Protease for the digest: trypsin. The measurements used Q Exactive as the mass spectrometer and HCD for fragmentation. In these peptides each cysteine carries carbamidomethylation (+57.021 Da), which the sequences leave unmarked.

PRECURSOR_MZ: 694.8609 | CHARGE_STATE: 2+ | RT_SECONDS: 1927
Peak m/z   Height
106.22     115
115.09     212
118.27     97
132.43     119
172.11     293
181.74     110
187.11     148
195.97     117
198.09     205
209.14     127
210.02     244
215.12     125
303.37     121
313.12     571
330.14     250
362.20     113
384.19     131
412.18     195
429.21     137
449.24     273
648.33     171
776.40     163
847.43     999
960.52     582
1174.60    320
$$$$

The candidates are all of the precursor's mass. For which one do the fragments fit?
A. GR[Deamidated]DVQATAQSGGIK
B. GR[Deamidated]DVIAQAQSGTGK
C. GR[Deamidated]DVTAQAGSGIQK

B. Totals of matched b and y ions: 5 for A, 10 for B and 5 for C.

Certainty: 90%
Interpreted peaks: y9 at 847.43; y10 at 960.52; b3-NH3 at 313.12; y12 at 1174.60; y5 at 449.24; b3 at 330.14; b2-NH3 at 198.09; b4-NH3 at 412.18; y7 at 648.33; y8 at 776.40; y2-NH3 at 187.11; b4 at 429.21; b2 at 215.12; y4 at 362.20